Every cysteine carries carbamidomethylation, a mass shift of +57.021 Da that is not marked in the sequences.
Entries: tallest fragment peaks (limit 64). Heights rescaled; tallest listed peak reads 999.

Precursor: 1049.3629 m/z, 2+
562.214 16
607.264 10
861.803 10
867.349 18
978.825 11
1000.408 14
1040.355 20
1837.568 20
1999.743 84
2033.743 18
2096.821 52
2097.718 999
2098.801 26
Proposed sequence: M(+15.99)LGEDS(+79.97)DEEEEMDTSER, very likely
Modifications: oxidation on M1 and phosphorylation on S6
Elemental formula: C76H121N20O43PS2
Error: +1.8 ppm
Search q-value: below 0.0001
Organism: Homo sapiens
Explained peaks: 562.214: b5, 607.264: y5, 867.349: y7, 1040.355: precursor-H2O^2, 1837.568: y15, 2097.718: precursor

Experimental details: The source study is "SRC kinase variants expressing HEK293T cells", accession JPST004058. Sample from Homo sapiens. Sample conditions: strain: HEK293T; material: cell lysate; extract: TiO2 phosphopeptide enrichment. Protease used: trypsin.